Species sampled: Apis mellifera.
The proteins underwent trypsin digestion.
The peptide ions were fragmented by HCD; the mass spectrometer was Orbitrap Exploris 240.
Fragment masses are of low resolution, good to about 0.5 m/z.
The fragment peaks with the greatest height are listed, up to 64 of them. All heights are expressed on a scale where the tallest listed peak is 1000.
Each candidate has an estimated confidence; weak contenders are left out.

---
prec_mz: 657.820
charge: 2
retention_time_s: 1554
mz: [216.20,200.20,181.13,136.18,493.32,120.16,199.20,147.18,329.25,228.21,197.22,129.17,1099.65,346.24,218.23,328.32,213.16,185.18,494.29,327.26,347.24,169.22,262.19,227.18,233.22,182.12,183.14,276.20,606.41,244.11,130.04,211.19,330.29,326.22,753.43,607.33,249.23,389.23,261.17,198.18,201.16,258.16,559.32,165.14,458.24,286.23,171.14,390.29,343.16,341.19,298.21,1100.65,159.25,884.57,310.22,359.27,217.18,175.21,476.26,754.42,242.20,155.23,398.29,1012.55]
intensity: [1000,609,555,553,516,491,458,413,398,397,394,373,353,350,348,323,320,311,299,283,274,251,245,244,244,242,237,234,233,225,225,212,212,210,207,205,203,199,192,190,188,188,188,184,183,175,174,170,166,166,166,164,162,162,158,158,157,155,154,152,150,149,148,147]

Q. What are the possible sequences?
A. {"SQSGSDFLFQAK": "99%"}

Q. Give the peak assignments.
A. 120.16 (imm F), 129.17 (y1-18), 147.18 (y1), 199.20 (b2-17), 200.20 (y2-18), 216.20 (b2), 218.23 (y2), 286.23 (b3-17), 328.32 (y3-18), 329.25 (y3-17), 343.16 (b4-17), 346.24 (y3), 493.32 (y4), 606.41 (y5), 753.43 (y6), 1012.55 (y9), 1099.65 (y10), 1100.65 (y10 M+1)